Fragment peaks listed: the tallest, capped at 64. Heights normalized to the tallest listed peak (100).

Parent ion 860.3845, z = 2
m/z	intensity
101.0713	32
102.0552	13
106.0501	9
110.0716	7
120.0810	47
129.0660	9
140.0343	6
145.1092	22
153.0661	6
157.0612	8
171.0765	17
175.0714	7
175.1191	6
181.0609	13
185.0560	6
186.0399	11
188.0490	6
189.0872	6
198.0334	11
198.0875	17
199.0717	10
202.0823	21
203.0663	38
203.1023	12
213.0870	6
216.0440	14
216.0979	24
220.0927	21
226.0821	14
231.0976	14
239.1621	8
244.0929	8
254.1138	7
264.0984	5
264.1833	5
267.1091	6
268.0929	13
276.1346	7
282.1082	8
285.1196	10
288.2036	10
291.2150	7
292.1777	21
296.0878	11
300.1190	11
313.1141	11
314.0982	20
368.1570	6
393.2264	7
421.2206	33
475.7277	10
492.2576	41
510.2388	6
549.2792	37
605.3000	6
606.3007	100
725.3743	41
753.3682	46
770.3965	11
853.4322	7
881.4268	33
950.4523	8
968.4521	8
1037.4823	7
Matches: {"[iTRAQ4plex]-FEAGGFQSSQSTENS": "very strong, 99%"}
Modified residues: an iTRAQ 4-plex tag on the N-terminus
Theoretical neutral mass: 1718.7506 Da
Mass error: +2.3 ppm
Share of listed intensity explained: 74%
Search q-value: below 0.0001
Neutral mass: 1718.754 Da
Order not shown by the fragments: S9-E13
Peak assignments: 101.0713 (Imm-Q) | 102.0552 (Imm-E) | 106.0501 (y1+) | 120.0810 (Imm-F) | 129.0660 (internal-AG) | 145.1092 (tag ion) | 157.0612 (internal-SS-H2O) | 171.0765 (internal-ST-H2O) | 175.0714 (internal-SS) | 189.0872 (internal-ST) | 198.0875 (internal-QS-H2O) | 202.0823 (y2-H2O+) | 203.0663 (y2-NH3+) | 203.1023 (internal-TE-CO) | 213.0870 (internal-TE-H2O) | 216.0979 (internal-QS) | 220.0927 (y2+) | 226.0821 (internal-EN-H2O) | 231.0976 (internal-TE) | 244.0929 (internal-EN) | 264.1833 (a1+) | 276.1346 (internal-FQ) | 292.1777 (b1+) | 393.2264 (a2+) | 421.2206 (b2+) | 492.2576 (b3+) | 549.2792 (b4+) | 606.3007 (b5+) | 725.3743 (a6+) | 753.3682 (b6+) | 853.4322 (a7+) | 881.4268 (b7+) | 950.4523 (b8-H2O+) | 968.4521 (b8+) | 1037.4823 (b9-H2O+)

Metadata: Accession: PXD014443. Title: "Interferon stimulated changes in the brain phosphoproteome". The material is from Mus musculus. Sample conditions: material: primary astrocytes; extract: singly phosphorylated peptides; fraction: 2. Protease used: trypsin. The mass spectrometer used for acquisition was Q Exactive.